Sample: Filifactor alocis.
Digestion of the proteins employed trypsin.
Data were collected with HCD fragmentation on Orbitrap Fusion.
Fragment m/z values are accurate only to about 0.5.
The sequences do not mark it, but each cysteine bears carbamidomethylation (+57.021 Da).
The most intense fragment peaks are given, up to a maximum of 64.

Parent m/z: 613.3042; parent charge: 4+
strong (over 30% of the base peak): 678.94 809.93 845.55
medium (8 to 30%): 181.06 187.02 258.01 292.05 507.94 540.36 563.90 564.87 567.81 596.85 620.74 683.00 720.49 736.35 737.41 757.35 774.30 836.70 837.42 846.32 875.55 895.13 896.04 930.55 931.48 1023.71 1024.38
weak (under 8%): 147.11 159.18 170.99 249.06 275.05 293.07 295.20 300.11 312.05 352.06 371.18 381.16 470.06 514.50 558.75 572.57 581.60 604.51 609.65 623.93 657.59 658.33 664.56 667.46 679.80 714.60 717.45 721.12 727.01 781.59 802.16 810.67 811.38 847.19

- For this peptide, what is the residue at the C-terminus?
  R = arginine.

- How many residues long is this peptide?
  Its length is 21 residues.

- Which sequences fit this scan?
  1. YQLGEAVAFDNIDKAPEERER (0.99)

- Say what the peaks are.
  b2-NH3 = 275.05 | b2 = 292.05 | y4++ = 295.20 | y8++ = 507.94 | y13+++ = 540.36 | y16+++ = 620.74 | y11++ = 678.94 | y18+++ = 683.00 | y19+++ = 720.49 | y12++ = 736.35 | y13++ = 809.93 | y14++ = 845.55 | y15++ = 895.13 | y16++ = 930.55 | y18++ = 1023.71

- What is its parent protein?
  Elongation factor Tu (tuf, E8RK92), residues 40 to 60.

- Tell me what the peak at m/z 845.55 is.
  m/z 845.55, ion y14++, the last 14 residues (AFDNIDKAPEERER), charge 2+.

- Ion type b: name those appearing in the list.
  b2.

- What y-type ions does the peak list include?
  y4, y8, y11, y12, y13, y14, y15, y16, y18 and y19.